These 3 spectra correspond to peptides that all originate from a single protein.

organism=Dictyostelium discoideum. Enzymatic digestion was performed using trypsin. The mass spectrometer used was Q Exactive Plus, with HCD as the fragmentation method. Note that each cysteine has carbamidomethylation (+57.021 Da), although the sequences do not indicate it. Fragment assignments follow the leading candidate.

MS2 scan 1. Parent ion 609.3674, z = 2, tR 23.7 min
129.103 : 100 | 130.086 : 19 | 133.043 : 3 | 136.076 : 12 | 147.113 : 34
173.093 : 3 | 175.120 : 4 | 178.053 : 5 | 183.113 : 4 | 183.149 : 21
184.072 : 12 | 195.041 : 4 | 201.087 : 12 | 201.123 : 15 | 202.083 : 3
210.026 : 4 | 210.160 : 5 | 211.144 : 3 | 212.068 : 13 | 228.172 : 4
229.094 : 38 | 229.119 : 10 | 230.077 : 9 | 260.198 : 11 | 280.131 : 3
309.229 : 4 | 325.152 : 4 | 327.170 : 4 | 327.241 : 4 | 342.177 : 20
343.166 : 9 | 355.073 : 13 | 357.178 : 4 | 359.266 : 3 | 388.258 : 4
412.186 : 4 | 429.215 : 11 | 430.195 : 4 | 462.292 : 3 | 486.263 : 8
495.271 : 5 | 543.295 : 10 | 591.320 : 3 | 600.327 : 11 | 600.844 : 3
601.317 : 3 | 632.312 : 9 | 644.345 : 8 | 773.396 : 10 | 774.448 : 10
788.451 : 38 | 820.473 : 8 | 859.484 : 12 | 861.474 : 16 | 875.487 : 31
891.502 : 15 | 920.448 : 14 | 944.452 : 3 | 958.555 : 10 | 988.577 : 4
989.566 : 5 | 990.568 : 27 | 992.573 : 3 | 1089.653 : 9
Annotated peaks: y1 +K at 147.113 | y2 +I at 260.198 | y3 +V at 359.266 | y7 at 820.473 | y8 +A at 891.502 | y9 +V at 990.568 | y10 +V at 1089.653 | b2 +KV at 228.172 | b3 +V at 327.241 | b8 at 859.484 | b9 +V at 958.555 | y1-H2O at 129.103 | y1-NH3 at 130.086 | b2-H2O at 210.160 | b2-NH3 at 211.144 | b3-H2O at 309.229 | p-NH3++ at 600.844 | imm(C(cam)) at 133.043
Proposed peptide: KVVACSTLVIK, 99%
Likely co-fragmented peptide: NNLSPTQTTLK/2 at m/z 608.83, with b2 at 229.094 | b3 at 342.177 | b4 at 429.215 | y4 at 462.292 | y7 at 788.451 | y8 at 875.487 | y9 at 988.577

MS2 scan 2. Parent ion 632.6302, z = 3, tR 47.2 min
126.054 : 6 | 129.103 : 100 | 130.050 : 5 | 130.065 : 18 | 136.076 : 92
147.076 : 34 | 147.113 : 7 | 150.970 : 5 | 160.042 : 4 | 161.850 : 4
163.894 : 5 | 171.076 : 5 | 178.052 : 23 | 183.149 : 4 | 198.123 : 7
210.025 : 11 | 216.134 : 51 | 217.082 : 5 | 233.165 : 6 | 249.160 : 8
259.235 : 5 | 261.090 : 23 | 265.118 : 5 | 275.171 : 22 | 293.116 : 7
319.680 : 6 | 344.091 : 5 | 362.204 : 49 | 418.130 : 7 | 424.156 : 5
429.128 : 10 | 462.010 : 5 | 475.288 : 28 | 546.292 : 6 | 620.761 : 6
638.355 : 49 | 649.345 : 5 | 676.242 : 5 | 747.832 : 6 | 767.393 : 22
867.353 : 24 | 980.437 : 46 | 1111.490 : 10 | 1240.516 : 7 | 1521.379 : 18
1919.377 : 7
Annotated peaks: y1 +Q at 147.076 | y2 +K at 275.171 | y3 +S at 362.204 | y4 +I at 475.288 | y5 +Y at 638.355 | y5++ at 319.680 | y6 +E at 767.393 | b2 +ES at 217.082 | y1-NH3 at 130.050 | b4-H2O at 429.128 | b7-H2O at 867.353 | b8-H2O at 980.437 | b10-H2O at 1240.516 | b10-H2O++ at 620.761 | int. SK-H2O at 198.123 | int. SK at 216.134 | int. ME at 261.090 | int. EY-CO at 265.118 | int. EY at 293.116 | int. MEY at 424.156 | imm(Y) at 136.076
Proposed peptide: ESDDYKFLMEYISKQ, 99%

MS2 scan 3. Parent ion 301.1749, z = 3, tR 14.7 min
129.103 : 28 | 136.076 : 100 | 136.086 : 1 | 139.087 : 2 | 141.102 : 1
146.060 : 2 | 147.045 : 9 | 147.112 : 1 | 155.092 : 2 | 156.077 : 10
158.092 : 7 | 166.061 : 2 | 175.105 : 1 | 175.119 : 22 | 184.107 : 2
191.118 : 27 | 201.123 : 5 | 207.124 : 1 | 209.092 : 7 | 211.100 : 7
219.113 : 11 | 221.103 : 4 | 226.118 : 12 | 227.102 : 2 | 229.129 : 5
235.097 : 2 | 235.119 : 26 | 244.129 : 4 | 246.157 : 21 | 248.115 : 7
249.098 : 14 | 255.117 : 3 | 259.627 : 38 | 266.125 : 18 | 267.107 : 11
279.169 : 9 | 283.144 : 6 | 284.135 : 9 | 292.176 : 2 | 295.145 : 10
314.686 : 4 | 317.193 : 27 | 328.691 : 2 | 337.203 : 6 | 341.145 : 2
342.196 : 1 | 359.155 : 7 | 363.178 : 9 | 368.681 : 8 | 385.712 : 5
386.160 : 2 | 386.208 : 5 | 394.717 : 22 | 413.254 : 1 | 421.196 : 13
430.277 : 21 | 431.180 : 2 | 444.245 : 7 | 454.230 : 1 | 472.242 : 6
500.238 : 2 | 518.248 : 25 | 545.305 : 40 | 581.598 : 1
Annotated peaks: y1 +R at 175.119 | y2 +A at 246.157 | y3 +A at 317.193 | y4 +L at 430.277 | y5 +D at 545.305 | y6++ +K at 337.203 | y7++ +D at 394.717 | b4 at 472.242 | y1-NH3 at 158.092 | y2-NH3 at 229.129 | y4-NH3 at 413.254 | y6-NH3++ at 328.691 | y7-H2O++ at 385.712 | y7-NH3++ at 386.208 | b4-H2O at 454.230 | a2 at 201.123 | a4 at 444.245 | int. DKD at 359.155
Proposed peptide: LDKDLAAR, 99%

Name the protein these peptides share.
Small ribosomal subunit protein eS12 (rps12, Q54PX9).

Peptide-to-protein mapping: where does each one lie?
LDKDLAAR (99-106), KVVACSTLVIK (107-117), ESDDYKFLMEYISKQ (122-136).

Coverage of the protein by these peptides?
Coverage 25% (34/136 residues).